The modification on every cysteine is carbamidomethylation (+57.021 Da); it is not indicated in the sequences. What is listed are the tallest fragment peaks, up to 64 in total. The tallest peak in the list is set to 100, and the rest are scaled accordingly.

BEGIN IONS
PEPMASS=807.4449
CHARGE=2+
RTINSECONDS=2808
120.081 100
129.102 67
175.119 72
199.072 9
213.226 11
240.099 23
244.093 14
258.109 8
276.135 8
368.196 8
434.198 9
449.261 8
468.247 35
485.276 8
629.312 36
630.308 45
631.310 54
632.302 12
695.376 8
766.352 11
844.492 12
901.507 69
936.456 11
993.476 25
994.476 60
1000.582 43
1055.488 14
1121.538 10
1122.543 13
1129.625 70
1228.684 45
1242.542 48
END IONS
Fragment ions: 175.12 [y1 +R]; 844.49 [y7]; 901.51 [y8 +G]; 1000.58 [y9 +V]; 1129.63 [y10 +E]; 1228.68 [y11 +V]; 258.11 [b2 +QE]; 485.28 [b4 +KV]; 240.10 [b2-H2O]; 368.20 [b3-H2O]; 468.25 [b4-NH3]; 695.38 [b6-H2O]
Peptide call: QEKVEVGTIVQLDR
Confidence: 99%
Mass error: -2.0 ppm
Matched intensity: 41%
Cleavages seen: 7 of 13
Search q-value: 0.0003
Protein match: 50S ribosomal protein L21 (rplU, A0ACD4BAA8)
Protein positions: 12-25
Measured neutral mass: 1612.875 Da
Apparently also in the isolation window: ESFQQGAVNFAGSDR/2 at m/z 806.87, with 434.20 [y4]; 766.35 [y7]; 936.46 [y9]; 993.48 [y10]; 1121.54 [y11]

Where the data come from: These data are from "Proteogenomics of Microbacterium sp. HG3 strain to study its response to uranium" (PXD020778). Sample: Microbacterium sp. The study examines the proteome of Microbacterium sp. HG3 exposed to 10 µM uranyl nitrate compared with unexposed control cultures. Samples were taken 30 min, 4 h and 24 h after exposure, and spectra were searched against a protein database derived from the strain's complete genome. Conditions of this sample: strain: HG3. Peptides were generated by digestion with trypsin. Acquisition was done on Q Exactive HF.